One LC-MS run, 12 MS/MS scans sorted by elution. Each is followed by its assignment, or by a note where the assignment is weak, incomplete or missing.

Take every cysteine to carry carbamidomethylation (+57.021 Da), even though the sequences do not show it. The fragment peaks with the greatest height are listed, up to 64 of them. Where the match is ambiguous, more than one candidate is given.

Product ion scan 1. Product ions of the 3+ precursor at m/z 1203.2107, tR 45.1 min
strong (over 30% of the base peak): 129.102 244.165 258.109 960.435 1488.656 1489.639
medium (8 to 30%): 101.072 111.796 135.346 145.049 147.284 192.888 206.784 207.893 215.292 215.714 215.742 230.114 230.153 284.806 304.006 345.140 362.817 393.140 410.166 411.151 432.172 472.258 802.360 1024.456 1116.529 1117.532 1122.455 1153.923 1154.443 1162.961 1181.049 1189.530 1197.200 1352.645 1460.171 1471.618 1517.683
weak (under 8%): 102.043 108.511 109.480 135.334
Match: QESTQDSQNTQQALQDSTKPSDTQSATNDNNPK with an M+1 precursor, 60%; or QESTQDSQN[Deamidated]TQQALQDSTKPSDTQSATNDNNPK, 10%; or QESTQDSQNTQQ[Deamidated]ALQDSTKPSDTQSATNDNNPK, 10%; or anything else, 20%
Fragment matches (first sequence): y14 = 1488.656, y9 = 960.435, y2 = 244.165, y1-H2O = 129.102, b2 = 258.109, precursor-NH3+++ = 1197.200, y7 = 802.360, a2 = 230.114, y11 = 1189.530, y4 = 472.258, b3 = 345.140, y14-NH3 = 1471.618, y19++ = 1024.456, int. STQD = 432.172, y21++ = 1116.529, a1 = 101.072

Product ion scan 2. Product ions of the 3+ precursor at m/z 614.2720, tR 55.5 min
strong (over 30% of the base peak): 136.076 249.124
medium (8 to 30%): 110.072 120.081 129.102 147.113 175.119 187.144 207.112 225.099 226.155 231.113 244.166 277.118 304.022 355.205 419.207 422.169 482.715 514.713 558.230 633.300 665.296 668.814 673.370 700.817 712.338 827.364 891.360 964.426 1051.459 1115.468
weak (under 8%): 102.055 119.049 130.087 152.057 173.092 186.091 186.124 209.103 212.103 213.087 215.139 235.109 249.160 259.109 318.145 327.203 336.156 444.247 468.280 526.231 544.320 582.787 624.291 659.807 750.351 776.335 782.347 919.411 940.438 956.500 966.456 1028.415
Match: EFYATLSHDNNEPM[Oxidation]R with an M+1 precursor, 99%
Fragment matches: immonium Y = 136.076, a2 = 249.124, immonium F = 120.081, immonium H = 110.072, y7-CH4SO = 827.364, y9-CH4SO = 1051.459, y3 = 419.207, y8-CH4SO++ = 482.715, y9++ = 558.230, y6-CH4SO = 712.338, y11-CH4SO++ = 633.300, y12-CH4SO++ = 668.814, y8++ = 514.713, y8-CH4SO = 964.426, b3-H2O = 422.169, y1 = 175.119, y7 = 891.360, y11++ = 665.296, int. SH = 225.099, int. YA-CO = 207.112, int. TL-CO = 187.144, y12++ = 700.817, b2 = 277.118, y8 = 1028.415, y13-CH4SO++ = 750.351, int. AT = 173.092, y9-CH4SO++ = 526.231, b2-H2O = 259.109, int. YA = 235.109, int. YAT = 336.156, a1 = 102.055, int. YAT-H2O = 318.145, int. TL = 215.139, y13++ = 782.347, y6 = 776.335

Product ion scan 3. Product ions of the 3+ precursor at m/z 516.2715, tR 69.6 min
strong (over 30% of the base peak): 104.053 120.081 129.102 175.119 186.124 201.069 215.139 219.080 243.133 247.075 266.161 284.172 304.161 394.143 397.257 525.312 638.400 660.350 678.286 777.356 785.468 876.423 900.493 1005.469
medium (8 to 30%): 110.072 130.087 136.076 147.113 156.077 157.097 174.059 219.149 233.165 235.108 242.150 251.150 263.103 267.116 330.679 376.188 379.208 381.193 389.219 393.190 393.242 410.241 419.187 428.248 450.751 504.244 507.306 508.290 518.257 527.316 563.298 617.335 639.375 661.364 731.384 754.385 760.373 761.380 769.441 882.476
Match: LELGKEVVCVDER with an M+1 precursor, 99%
Fragment matches: y2 = 304.161, a2 = 215.139, y5 = 678.286, y7 = 876.423, y6 = 777.356, y8 = 1005.469, b2 = 243.133, y1 = 175.119, y4 = 518.257, y3 = 419.187, int. ELGK = 428.248, b7 = 769.441

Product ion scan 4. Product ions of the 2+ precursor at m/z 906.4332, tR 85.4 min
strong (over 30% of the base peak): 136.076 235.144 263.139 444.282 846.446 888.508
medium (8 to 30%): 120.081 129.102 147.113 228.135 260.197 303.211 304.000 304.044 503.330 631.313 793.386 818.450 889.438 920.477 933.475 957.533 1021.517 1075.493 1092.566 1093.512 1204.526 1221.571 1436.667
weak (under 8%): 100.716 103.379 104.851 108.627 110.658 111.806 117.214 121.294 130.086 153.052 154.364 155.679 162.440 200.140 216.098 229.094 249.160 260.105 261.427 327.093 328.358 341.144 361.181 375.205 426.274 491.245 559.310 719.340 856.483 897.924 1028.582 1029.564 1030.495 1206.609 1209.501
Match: GGLFSQQCDWESLRK with an M+1 precursor, 99%
Fragment matches: y11 = 1436.667, y6 = 818.450, b3 = 228.135, immonium F = 120.081, y8 = 1093.512, y9 = 1221.571, y4 = 503.330, y1 = 147.113, y7 = 933.475, y1-H2O = 129.102, y2 = 303.211, y9-NH3 = 1204.526, y8-H2O = 1075.493, b4 = 375.205, y1-NH3 = 130.086, a3 = 200.140

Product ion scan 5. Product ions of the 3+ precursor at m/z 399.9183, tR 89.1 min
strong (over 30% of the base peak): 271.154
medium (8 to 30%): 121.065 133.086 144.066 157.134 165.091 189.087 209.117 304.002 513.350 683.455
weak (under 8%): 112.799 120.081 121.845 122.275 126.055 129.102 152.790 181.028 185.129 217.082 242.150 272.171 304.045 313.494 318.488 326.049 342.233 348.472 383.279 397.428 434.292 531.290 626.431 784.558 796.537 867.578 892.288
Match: DTIALGLLKPR with an M+1 precursor, 99%
Fragment matches: y6 = 683.455, a2 = 189.087, y4 = 513.350, y5 = 626.431, y8++ = 434.292, y6++ = 342.233, y2 = 272.171, y7 = 796.537, b2 = 217.082, y8 = 867.578, int. ALG = 242.150

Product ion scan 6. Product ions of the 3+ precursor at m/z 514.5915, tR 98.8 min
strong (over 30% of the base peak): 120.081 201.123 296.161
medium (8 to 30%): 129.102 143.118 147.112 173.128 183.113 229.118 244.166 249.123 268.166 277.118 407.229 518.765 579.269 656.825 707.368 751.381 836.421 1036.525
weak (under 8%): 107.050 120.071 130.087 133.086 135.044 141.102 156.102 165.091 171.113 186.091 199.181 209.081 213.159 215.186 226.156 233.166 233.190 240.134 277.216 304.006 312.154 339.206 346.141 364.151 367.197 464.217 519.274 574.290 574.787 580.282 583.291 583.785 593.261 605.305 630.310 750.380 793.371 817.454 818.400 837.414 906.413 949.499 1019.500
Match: DLFESIEKGDYPK with an M+1 precursor, 99%
Fragment matches: a2 = 201.123, immonium F = 120.081, int. FE-CO = 249.123, y2 = 244.166, y9 = 1036.525, y1-H2O = 129.102, int. FE = 277.118, y7 = 836.421, y9++ = 518.765, y3 = 407.229, y6 = 707.368, y5 = 579.269, y1 = 147.112, b2 = 229.118, y11++ = 656.825, int. FES = 364.151, y10++ = 583.291, y10-NH3++ = 574.787, int. FES-H2O = 346.141, y2-H2O = 226.156, y7-H2O = 818.400, y8 = 949.499, y10-H2O++ = 574.290, y1-NH3 = 130.087, b9 = 1019.500

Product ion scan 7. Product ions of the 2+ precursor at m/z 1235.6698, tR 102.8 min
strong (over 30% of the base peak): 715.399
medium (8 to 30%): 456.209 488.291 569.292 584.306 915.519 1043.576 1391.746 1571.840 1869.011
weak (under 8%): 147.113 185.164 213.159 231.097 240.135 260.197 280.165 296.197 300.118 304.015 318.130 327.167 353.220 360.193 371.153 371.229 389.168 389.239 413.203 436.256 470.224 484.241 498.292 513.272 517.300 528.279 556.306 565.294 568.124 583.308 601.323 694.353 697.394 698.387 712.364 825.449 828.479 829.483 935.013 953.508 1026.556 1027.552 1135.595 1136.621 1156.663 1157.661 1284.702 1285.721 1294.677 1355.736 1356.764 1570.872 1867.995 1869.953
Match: VLTESAPSLSQAQIQSIPTQEIK with an M+2 precursor, 90%; or VLTESAPSLSQ[Deamidated]AQIQSIPTQEIK with an M+1 precursor, 5%
Fragment matches (first sequence): y6 = 715.399, int. PTQE = 456.209, y17 isotope = 1869.011, int. PTQEI = 569.292, y8 = 915.519, int. PSLSQA = 584.306, y9 = 1043.576, b6-H2O = 583.308, y10 isotope = 1157.661, y9-NH3 isotope = 1027.552, y9-NH3 = 1026.556, y7 isotope = 829.483, y10 = 1156.663, y6-H2O = 697.394, y7 = 828.479, b2 = 213.159, b6 = 601.323, y14 = 1570.872, int. TE = 231.097, y12 = 1355.736, a2 = 185.164, y17 = 1867.995, y3-H2O = 371.229, int. TES = 318.130, int. TES-H2O = 300.118, y3 = 389.239, int. TESA = 389.168, b13-H2O = 1294.677, b3-H2O = 296.197, y11 = 1284.702, y2 = 260.197, int. PTQ = 327.167, y4 = 517.300, y1 = 147.113

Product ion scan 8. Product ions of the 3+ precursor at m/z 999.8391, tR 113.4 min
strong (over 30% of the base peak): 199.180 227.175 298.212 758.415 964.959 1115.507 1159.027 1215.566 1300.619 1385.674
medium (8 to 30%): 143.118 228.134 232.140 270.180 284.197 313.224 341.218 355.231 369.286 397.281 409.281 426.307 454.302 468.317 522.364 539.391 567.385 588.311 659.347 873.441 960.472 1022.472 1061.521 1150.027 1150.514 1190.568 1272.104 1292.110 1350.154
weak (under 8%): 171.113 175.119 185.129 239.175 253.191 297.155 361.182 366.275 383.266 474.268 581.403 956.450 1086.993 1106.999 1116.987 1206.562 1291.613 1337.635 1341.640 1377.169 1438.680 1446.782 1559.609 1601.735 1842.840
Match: ILAVGLISGEDGNRYTFETSDVANLEGR with an M+1 precursor, 99%
Fragment matches: y21++ = 1159.027, b2 = 227.175, y24++ = 1300.619, b3 = 298.212, y17++ = 964.959, a2 = 199.180, y22++ = 1215.566, y7 = 758.415, y20++ = 1115.507, y26++ = 1385.674, b5 = 454.302, y2 = 232.140, int. LAVG = 341.218, b6 = 567.385, y25++ = 1350.154, int. LAV = 284.197, y10 = 1061.521, y23++ = 1272.104, y18++ = 1022.472, y6 = 659.347, a5 = 426.307, int. NL = 228.134, int. AV-CO = 143.118, y21-NH3++ = 1150.514, y24-NH3++ = 1292.110, y9 = 960.472, a4 = 369.286, a6 = 539.391, int. VGL = 270.180, y8 = 873.441, b4 = 397.281, y21-H2O++ = 1150.027, y11 = 1190.568, y5 = 588.311, int. AV = 171.113, y12 = 1337.635, y22-H2O++ = 1206.562, y24-H2O++ = 1291.613, y25-NH3++ = 1341.640, y19++ = 1086.993, y1 = 175.119, int. LA = 185.129, y26-NH3++ = 1377.169, y13 = 1438.680, y3 = 361.182, int. VGLI = 383.266, y17-NH3++ = 956.450, y20-NH3++ = 1106.999, y4 = 474.268, y14 = 1601.735

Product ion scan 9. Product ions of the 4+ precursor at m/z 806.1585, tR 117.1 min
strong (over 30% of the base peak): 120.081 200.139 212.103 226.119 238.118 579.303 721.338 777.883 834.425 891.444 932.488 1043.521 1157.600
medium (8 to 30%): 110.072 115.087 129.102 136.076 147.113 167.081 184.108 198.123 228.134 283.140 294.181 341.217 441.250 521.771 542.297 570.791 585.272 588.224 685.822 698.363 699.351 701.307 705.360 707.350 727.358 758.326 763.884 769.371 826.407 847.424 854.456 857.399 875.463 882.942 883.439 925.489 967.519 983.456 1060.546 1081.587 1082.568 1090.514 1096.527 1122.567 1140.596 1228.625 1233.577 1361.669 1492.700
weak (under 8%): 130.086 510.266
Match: DDNKDLGVTFQHAILNPNAPQGGLYTFFK with an M+1 precursor, 99%
Fragment matches: y10 = 1157.600, y8 = 932.488, y10++ = 579.303, b16++ = 891.444, int. NP = 212.103, b13++ = 721.338, int. LN-CO = 200.139, int. PQ = 226.119, b14++ = 777.883, b15++ = 834.425, y9-NH3 = 1043.521, immonium F = 120.081, int. PNA = 283.140, int. LN = 228.134, y2 = 294.181, y9 = 1060.546, y5 = 705.360, y4 = 542.297, y1-H2O = 129.102, b5 = 588.224, y1 = 147.113, y7 = 875.463, y10-NH3++ = 570.791, b12++ = 685.822, y3 = 441.250, int. NP-CO = 184.108, b6 = 701.307, immonium H = 110.072, b8 = 857.399, immonium Y = 136.076, int. ILN = 341.217, int. PQ-CO = 198.123, b14-NH3++ = 769.371, y11 = 1228.625, b11 = 1233.577, y9-H2O++ = 521.771, b7 = 758.326, y1-NH3 = 130.086

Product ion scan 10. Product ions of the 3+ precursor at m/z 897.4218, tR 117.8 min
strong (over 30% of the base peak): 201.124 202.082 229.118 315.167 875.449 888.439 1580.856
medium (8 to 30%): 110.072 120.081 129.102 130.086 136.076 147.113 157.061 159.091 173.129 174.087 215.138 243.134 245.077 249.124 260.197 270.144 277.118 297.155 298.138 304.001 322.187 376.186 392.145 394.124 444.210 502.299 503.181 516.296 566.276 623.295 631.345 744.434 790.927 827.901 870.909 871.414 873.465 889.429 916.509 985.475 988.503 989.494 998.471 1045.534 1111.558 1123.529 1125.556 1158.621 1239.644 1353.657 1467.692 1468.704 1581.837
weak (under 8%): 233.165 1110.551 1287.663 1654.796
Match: NSLEFEDLSWNDIHDELENQLK with an M+2 precursor, 60%; or NSLEFEDLSWN[Deamidated]DIHDELENQLK with an M+1 precursor, 40%
Fragment matches (first sequence): b3 = 315.167, b2 = 202.082, immonium F = 120.081, y9 = 1125.556, a2 = 174.087, y14++ isotope = 871.414, b3-H2O = 297.155, int. FED = 392.145, y8 = 988.503, y2 = 260.197, y1-H2O = 129.102, y1 = 147.113, b3-NH3 = 298.138, y4 = 502.299, b4 = 444.210, y12 isotope = 1468.704, y14++ = 870.909, immonium W = 159.091, y6 = 744.434, y12 = 1467.692, y5 = 631.345, y11 = 1353.657, y1-NH3 = 130.086, y7 = 873.465, immonium H = 110.072

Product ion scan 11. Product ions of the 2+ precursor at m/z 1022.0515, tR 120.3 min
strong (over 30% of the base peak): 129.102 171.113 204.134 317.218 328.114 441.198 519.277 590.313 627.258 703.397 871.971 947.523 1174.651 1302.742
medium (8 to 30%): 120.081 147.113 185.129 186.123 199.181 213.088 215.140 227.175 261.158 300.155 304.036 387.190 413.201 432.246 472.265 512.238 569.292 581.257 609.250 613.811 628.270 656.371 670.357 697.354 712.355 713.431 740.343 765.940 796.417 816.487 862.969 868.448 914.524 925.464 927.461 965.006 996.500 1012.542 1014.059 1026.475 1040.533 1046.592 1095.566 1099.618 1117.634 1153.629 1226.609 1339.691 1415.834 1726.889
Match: IGEPDDLKGAVMLLASDLGK with an M+1 precursor, 99%
Fragment matches: y12 = 1174.651, y17++ = 871.971, int. PDD = 328.114, y2 = 204.134, y3 = 317.218, y6 = 590.313, y13 = 1302.742, y5 = 519.277, y1-H2O = 129.102, int. PDDL = 441.198, y9 = 947.523, y7 = 703.397, b6 = 627.258, b2 = 171.113, y10 = 1046.592, y1 = 147.113, b3 = 300.155, y4 = 432.246, b7 = 740.343, int. PDDLK = 569.292, int. LL = 227.175, b13 = 1339.691, y8 = 816.487, b12 = 1226.609, b10 = 996.500, y11 = 1117.634, y14 = 1415.834, b11 = 1095.566, precursor-H2O++ = 1012.542, b6-H2O = 609.250, y2-H2O = 186.123, b8 = 868.448, y11-H2O = 1099.618, a7 = 712.355, b13++ = 670.357, int. LL-CO = 199.181, b12++ = 613.811, y19++ = 965.006, y15++ = 765.940, int. LASD = 387.190, int. LA = 185.129, y17-H2O++ = 862.969, b9 = 925.464, b5 = 512.238, int. PD = 213.088

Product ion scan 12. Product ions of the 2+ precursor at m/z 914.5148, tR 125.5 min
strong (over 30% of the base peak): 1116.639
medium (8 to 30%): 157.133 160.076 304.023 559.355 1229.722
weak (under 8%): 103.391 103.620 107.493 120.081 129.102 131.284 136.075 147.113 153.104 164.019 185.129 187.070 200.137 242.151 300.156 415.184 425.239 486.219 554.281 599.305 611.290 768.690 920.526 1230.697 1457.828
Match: AIGEN[Deamidated]LIPVFVDTGLLR, 99%
Fragment matches: y10 = 1116.639, y11 = 1229.722, y5 = 559.355, a2 = 157.133, int. IGE = 300.156, immonium F = 120.081, b6 = 599.305, y13 = 1457.828, b5 = 486.219, y8 = 920.526, b2 = 185.129, int. IGEN[Deamidated] = 415.184, int. GE = 187.070, b3 = 242.151

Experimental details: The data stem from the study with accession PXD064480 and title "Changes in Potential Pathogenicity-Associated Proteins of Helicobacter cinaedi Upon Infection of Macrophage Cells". Source organism: Helicobacter cinaedi CCUG 18818 = ATCC BAA-847. The sample: strain: ATCC BAA-847. Digestion enzyme: trypsin. Instrument | Q Exactive HF.